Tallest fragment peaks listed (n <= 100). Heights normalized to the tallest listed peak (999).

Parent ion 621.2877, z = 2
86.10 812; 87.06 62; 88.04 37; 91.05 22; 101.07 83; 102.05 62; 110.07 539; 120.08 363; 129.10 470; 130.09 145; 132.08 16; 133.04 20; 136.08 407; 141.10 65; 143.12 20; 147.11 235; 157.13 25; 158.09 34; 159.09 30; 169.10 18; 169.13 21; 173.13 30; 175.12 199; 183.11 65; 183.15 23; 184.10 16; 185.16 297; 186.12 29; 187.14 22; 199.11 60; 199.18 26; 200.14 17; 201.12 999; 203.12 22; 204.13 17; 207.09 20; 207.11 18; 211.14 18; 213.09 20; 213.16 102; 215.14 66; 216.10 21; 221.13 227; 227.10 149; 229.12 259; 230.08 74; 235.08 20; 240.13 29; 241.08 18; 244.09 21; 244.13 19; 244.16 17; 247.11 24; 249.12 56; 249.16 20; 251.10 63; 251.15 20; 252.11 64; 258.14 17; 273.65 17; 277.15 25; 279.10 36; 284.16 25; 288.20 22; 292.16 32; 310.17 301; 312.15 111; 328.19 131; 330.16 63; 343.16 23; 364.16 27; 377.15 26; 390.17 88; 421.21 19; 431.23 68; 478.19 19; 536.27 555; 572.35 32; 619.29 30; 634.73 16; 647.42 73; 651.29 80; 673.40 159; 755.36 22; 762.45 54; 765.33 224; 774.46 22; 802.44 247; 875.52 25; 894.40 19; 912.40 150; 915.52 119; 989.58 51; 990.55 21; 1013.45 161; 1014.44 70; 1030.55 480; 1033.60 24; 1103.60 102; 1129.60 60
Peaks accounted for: 86.10 imm L/I; 87.06 imm N; 88.04 a1; 102.05 imm E; 120.08 imm F; 129.10 y1-H2O; 130.09 y1-NH3; 136.08 imm Y; 147.11 y1; 187.14 LT-CO internal; 199.11 PE-CO internal; 201.12 a2; 213.09 DP internal; 215.14 LT internal; 221.13 TF-CO internal; 227.10 PE internal; 229.12 b2; 230.08 ND internal; 249.12 TF internal; 292.16 y2-H2O; 310.17 y2; 312.15 b3-H2O; 330.16 b3; 377.15 FND internal; 390.17 PEY internal; 421.21 y3-H2O; 478.19 TFND internal; 536.27 y4; 651.29 y5; 765.33 y6; 894.40 y7-H2O; 912.40 y7; 1013.45 y8
Top hit: DLTFNDPEYK, 0.99
Mods: none | Elemental formula: C56H80N12O20 | Error: -0.3 ppm | Share of listed intensity explained: 61% | Backbone bonds with an ion: 7 of 9 | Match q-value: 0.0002 | Species: Mytilus edulis

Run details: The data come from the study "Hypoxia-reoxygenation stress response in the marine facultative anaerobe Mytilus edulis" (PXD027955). The sample derives from Mytilus edulis. Recorded for this sample: material: digestive gland mitochondria; extract: phosphoprotein enrichment; treatment: normoxic control. Proteolytic enzyme: trypsin. The instrument was Q Exactive.